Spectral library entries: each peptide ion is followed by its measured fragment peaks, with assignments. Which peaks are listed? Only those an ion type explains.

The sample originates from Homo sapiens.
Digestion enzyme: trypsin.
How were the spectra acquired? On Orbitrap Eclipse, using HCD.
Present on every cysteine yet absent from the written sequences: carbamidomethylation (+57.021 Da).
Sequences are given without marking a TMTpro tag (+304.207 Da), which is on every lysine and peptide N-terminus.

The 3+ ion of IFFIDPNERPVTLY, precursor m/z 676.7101
120.081  465 "Imm-F", 136.076  386 "Imm-Y", 182.081  406 "y1+",
187.144  185 "internal-TL-CO", 212.103  76 "internal-PN", 215.139  63 "internal-TL",
280.165  57 "internal-PVT-H2O", 295.165  99 "y2+", 298.176  121 "internal-PVT",
305.214  288 "whole tag", 390.303  315 "a1+", 418.298  797 "b1+",
497.247  200 "internal-PNER", 537.371  106 "a2+", 565.367  999 "b2+",
684.440  213 "a3+", 693.367  92 "internal-PNERPV", 712.435  816 "b3+",
816.956  55 "b11++", 825.518  98 "b4+", 858.475  120 "b12-H2O++",
867.479  106 "b12++", 877.475  64 "y7+", 940.545  463 "b5+",
991.519  133 "y8+", 1088.571  748 "y9+", 1203.599  123 "y10+"
Certainty: 99%

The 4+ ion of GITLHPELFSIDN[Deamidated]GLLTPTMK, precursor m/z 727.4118
110.071  312 "Imm-H", 171.113  250 "internal-GL", 181.097  123 "internal-TP-H2O",
199.107  358 "internal-TP", 215.139  117 "internal-IT", 227.102  196 "internal-PE",
305.215  157 "whole tag", 340.187  226 "internal-PEL", 362.236  205 "b1+",
390.734  575 "y4++", 413.759  309 "b5++", 441.258  111 "y5++",
451.320  836 "y1+", 475.320  606 "b2+", 526.807  652 "b7++",
576.368  251 "b3+", 582.361  825 "y2+", 583.350  648 "b8++",
640.362  270 "y9++", 656.883  473 "b9++", 671.444  118 "b4-H2O+",
683.408  556 "y3+", 689.452  652 "b4+", 691.394  704 "b10-H2O++",
700.398  388 "b10++", 747.936  184 "b11-H2O++", 748.437  207 "b11-H2O++ isotope",
762.449  99 "y4-H2O+", 780.461  999 "y4+", 798.515  311 "a5+",
814.455  537 "b12++", 814.957  739 "b12++ isotope", 826.511  774 "b5+",
881.509  135 "y5+", 900.479  807 "b14++"
Certainty: 98%

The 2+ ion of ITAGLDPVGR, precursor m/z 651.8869
158.092  13 "y1-NH3+", 169.133  31 "internal-PV-CO", 175.118  78 "y1+",
197.128  30 "internal-PV", 215.113  15 "y2-NH3+", 232.139  18 "y2+",
254.149  12 "internal-PVG", 305.213  55 "whole tag", 390.302  58 "a1+",
410.250  35 "y4-H2O+", 411.234  50 "y4-NH3+", 418.297  135 "b1+",
428.260  999 "y4+", 519.345  42 "b2+", 526.260  13 "y5-NH3+",
590.381  33 "b3+", 647.403  38 "b4+", 713.392  14 "y7+",
760.486  27 "b5+", 784.428  17 "y8+", 875.512  302 "b6+",
885.476  67 "y9+"
Certainty: 99%